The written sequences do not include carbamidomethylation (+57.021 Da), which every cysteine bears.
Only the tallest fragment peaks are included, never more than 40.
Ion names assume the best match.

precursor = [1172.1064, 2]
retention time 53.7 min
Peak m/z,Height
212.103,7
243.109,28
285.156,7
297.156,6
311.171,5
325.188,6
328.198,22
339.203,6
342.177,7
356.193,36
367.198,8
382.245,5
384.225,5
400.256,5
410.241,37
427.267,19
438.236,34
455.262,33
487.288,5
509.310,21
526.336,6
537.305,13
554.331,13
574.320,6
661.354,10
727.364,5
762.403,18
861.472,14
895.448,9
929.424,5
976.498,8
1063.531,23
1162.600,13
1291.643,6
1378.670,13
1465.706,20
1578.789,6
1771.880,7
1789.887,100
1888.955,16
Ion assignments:
y18: 1789.887
int(VVPN): 410.241
b4: 356.193
b5-NH3: 438.236
b5: 455.262
b3: 243.109
y11: 1063.531
a4: 328.198
y15: 1465.706
a5: 427.267
y8: 762.403
y19: 1888.955
y9: 861.472
b6-NH3: 537.305
b6: 554.331
y14: 1378.670
y12: 1162.600
y7: 661.354
y18^2: 895.448
y10: 976.498
int(PN): 212.103
y18-H2O: 1771.880
int(GNL): 285.156
y6: 574.320
a6: 526.336
y16: 1578.789
y13: 1291.643
int(PNL): 325.188
y4-H2O: 382.245
y4: 400.256
int(GNLV): 384.225
y5: 487.288
int(VPN): 311.171
Peptide: AGNLVVPNLSSEVSDVTSSSGPVK
Chance of being right: 99%
Next best: none
Formula: C99H167N27O38
Precursor error: +0.7 ppm
Explained intensity: 91%
Bond coverage: 17 of 23

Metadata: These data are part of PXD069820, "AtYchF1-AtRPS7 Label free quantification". The sample was taken from Arabidopsis thaliana. The sample was digested using trypsin. Setup: Orbitrap Fusion Lumos, HCD.